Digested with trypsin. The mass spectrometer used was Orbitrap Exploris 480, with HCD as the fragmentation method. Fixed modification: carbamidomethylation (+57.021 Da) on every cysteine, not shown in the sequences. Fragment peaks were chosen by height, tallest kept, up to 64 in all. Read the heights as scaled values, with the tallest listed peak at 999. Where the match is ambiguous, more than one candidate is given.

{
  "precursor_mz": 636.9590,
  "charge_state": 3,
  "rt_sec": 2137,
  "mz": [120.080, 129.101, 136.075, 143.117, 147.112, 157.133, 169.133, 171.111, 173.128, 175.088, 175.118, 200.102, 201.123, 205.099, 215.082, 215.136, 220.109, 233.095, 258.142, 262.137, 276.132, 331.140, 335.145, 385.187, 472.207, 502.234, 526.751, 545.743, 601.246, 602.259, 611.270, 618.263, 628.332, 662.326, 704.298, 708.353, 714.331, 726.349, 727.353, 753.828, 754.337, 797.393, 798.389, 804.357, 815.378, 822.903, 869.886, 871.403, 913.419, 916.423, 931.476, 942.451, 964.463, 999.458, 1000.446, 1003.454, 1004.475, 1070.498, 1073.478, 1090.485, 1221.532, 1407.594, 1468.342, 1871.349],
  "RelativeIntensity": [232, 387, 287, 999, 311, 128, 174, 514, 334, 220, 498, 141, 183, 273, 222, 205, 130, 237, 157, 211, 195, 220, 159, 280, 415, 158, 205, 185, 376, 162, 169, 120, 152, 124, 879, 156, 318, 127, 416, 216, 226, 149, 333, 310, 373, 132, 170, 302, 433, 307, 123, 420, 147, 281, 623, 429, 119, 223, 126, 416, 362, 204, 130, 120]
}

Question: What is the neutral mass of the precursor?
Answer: 1907.855 Da, obtained as 3 × (m/z − 1.00728).

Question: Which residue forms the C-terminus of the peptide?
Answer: Residue: arginine (R).

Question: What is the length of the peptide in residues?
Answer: 17 amino acid residues.

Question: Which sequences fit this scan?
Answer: GLMTVGEMSSTTLEHCR, 0.99

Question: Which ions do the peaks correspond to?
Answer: 143.117 a2+ | 171.111 b2+ | 173.128 int. TV-CO | 175.118 y1+ | 201.123 int. TV | 205.099 int. MT-CO | 215.082 int. MT-H2O | 215.136 int. TL | 233.095 int. MT | 258.142 int. TVG | 335.145 y2+ | 385.187 b4-H2O+ | 472.207 y3+ | 502.234 y8++ | 545.743 y9++ | 601.246 y4+ | 602.259 y10-H2O++ | 611.270 y10++ | 704.298 y12++ | 714.331 y5+ | 753.828 y13++ | 754.337 y13++ isotope | 804.357 y14++ | 815.378 y6+ | 869.886 y15++ | 916.423 y7+ | 1003.454 y8+ | 1073.478 y9-NH3+ | 1090.485 y9+ | 1221.532 y10+ | 1407.594 y12+

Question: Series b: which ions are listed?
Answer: b2.

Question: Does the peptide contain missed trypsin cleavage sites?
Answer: No missed sites.

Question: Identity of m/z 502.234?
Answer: The peak at m/z 502.234 comes from y8++, that is, the last 8 residues (STTLEHCR), charge 2+.